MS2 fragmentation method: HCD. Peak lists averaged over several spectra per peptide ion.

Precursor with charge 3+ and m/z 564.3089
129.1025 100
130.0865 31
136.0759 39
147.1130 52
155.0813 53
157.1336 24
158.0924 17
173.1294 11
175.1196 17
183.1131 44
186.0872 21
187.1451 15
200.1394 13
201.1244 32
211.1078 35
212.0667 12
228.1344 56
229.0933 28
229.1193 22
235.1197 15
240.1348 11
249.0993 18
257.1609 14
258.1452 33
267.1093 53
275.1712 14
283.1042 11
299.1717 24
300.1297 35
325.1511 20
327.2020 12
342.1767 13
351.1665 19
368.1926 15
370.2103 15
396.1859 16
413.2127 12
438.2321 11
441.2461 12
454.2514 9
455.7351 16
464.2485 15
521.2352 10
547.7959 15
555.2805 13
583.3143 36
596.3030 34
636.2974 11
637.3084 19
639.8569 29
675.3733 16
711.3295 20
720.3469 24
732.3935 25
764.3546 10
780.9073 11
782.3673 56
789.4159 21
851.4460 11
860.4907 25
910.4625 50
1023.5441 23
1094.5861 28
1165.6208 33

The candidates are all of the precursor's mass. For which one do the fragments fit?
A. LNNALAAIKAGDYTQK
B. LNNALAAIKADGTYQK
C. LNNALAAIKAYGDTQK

Option B, LNNALAAIKADGTYQK.

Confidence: high, 99%
Peak annotations: 147.1130 [y1]; 275.1712 [y2]; 438.2321 [y3]; 596.3030 [y5]; 711.3295 [y6]; 782.3673 [y7]; 910.4625 [y8]; 455.7351 [y8^2]; 1023.5441 [y9]; 1094.5861 [y10]; 547.7959 [y10^2]; 1165.6208 [y11]; 583.3143 [y11^2]; 639.8569 [y12^2]; 675.3733 [y13^2]; 732.3935 [y14^2]; 789.4159 [y15^2]; 228.1344 [b2]; 342.1767 [b3]; 413.2127 [b4]; 129.1025 [y1-H2O]; 130.0865 [y1-NH3]; 257.1609 [y2-H2O]; 258.1452 [y2-NH3]; 764.3546 [y7-H2O]; 780.9073 [y15-NH3^2]; 211.1078 [b2-NH3]; 325.1511 [b3-NH3]; 396.1859 [b4-NH3]; 200.1394 [a2]; 158.0924 [internal-NA-CO]; 186.0872 [internal-NA]; 229.0933 [internal-NN]; 299.1717 [internal-NAL]; 300.1297 [internal-NNA]; 327.2020 [internal-ALAA]; 370.2103 [internal-NALA]; 136.0759 [imm(Y)]